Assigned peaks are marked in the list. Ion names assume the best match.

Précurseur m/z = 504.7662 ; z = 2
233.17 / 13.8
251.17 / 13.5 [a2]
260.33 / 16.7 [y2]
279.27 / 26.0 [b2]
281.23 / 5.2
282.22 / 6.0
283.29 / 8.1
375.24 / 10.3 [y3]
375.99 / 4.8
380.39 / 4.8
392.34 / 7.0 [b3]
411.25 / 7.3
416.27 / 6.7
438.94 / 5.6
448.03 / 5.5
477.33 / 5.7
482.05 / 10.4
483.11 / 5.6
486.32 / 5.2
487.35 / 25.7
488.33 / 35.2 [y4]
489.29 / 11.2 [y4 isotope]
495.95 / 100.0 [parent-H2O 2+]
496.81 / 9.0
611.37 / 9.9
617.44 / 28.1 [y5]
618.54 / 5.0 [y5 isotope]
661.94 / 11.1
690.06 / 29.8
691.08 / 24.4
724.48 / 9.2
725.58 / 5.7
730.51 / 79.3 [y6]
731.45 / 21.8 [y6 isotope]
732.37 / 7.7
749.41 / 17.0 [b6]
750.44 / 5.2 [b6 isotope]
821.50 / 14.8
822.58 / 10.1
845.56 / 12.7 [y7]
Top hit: YDLEIDLK, 99%
Mods: none
Calculated mass: 1007.5175 Da
Explained intensity: 61%
Backbone bonds with an ion: 6 of 7
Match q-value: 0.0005
Order not fixed by the main ion series: L7-K8

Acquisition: Proteolysis: trypsin. Fragment masses are of low resolution, good to about 0.5 m/z.